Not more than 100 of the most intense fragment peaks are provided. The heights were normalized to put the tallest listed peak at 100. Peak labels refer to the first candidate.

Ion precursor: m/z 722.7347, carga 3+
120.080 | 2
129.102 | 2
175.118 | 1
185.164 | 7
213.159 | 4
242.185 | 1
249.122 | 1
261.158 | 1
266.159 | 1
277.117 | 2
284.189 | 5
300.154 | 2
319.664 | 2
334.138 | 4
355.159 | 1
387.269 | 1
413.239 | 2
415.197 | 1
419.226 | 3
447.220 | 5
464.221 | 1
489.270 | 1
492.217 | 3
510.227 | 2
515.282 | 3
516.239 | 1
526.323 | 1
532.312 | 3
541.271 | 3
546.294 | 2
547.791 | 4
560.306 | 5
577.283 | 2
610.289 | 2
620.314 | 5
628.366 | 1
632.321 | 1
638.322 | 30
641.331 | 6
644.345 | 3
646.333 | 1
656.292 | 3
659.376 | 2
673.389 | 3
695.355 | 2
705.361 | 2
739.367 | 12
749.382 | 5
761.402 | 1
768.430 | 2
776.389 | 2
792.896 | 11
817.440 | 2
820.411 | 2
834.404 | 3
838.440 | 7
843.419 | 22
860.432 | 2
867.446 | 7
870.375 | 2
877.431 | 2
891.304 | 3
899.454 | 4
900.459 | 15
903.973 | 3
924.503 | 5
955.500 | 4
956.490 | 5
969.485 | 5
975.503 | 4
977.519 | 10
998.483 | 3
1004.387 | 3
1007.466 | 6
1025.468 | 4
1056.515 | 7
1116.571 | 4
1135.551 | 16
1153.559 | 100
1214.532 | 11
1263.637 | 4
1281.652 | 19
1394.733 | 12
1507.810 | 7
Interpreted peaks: [(541.271, "y5"), (638.322, "y6"), (319.664, "y6++"), (739.367, "y7"), (838.440, "y8"), (969.485, "y9"), (1056.515, "y10"), (1153.559, "y11"), (577.283, "y11++"), (1281.652, "y12"), (641.331, "y12++"), (1394.733, "y13"), (1507.810, "y14"), (903.973, "y17++"), (977.519, "y18++"), (213.159, "b2"), (489.270, "b4"), (546.294, "b5"), (659.376, "b6"), (129.102, "y1-H2O"), (266.159, "y2-H2O"), (620.314, "y6-H2O"), (820.411, "y8-H2O"), (1135.551, "y11-H2O"), (1263.637, "y12-H2O"), (632.321, "y12-H2O++"), (185.164, "a2"), (242.185, "internal-LK"), (249.122, "internal-FE-CO"), (261.158, "internal-IF"), (277.117, "internal-FE"), (300.154, "internal-EGI"), (334.138, "internal-FEG"), (355.159, "internal-PGAE"), (413.239, "internal-EGIL"), (415.197, "internal-PSMV"), (447.220, "internal-IFEG"), (492.217, "internal-PGAEH"), (120.080, "immonium F")]
Matches: {"VIFEGILLKPSMVTPGAEHK": "99%"}
Theoretical neutral mass: 2165.1918 Da; Error: -4.4 ppm; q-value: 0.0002; Observed mass: 2165.182 Da; Order taken from the database: V1-I2, G16-K20

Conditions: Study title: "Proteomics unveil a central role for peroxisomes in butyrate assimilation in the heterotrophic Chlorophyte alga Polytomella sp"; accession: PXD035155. The sample derives from Polytomella sp. SAG 198.80. Experimental condition: strain: SAG 198.80; material: cells; medium: HAP medium with acetate (1 gC/L); time: exponential growth phase. The peptides result from digestion with trypsin. Acquired on Q Exactive HF.